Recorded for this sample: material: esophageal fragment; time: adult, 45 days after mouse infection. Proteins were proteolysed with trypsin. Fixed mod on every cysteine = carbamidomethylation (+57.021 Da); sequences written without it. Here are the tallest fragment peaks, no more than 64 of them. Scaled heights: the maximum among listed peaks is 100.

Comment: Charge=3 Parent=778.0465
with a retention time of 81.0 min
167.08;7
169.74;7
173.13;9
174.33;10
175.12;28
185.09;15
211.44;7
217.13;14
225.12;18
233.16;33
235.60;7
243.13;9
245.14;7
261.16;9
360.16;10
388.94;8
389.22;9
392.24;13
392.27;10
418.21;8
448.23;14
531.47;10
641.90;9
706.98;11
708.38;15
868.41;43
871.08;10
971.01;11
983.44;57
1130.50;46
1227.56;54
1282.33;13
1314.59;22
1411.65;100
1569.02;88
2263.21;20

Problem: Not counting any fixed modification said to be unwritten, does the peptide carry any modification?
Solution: No modifications to list.

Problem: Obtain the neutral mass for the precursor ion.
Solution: Mass (neutral) 2331.118 Da, computed as (m/z − 1.00728) × 3.

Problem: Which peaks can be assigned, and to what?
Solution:
ion	m/z
y1 +R	175.12
y3 +CL	448.23
y5 +FL	708.38
y6 +C	868.41
y7 +D	983.44
y8 +F	1130.50
y9 +P	1227.56
y10 +S	1314.59
y11 +P	1411.65
b2 +FI	261.16
b3 +Q	389.22
a2	233.16
internal-PS-H2O	167.08
internal-PS	185.09
internal-PFD	360.16

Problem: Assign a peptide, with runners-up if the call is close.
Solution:
1. FIQYAAGAVPSPFDCFLCLR	0.99

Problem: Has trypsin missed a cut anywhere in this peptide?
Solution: Missed cleavages: none.

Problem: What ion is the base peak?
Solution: m/z 1411.65 corresponds to y11, i.e. the last 11 residues (PSPFDCFLCLR), charge 1+.

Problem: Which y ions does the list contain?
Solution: y1, y3, y5, y6, y7, y8, y9, y10 and y11.

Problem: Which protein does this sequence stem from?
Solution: cystathionine gamma-lyase (A0A5K4EHM9), residues 252 to 271 (not unique: other genes encoding it, 1).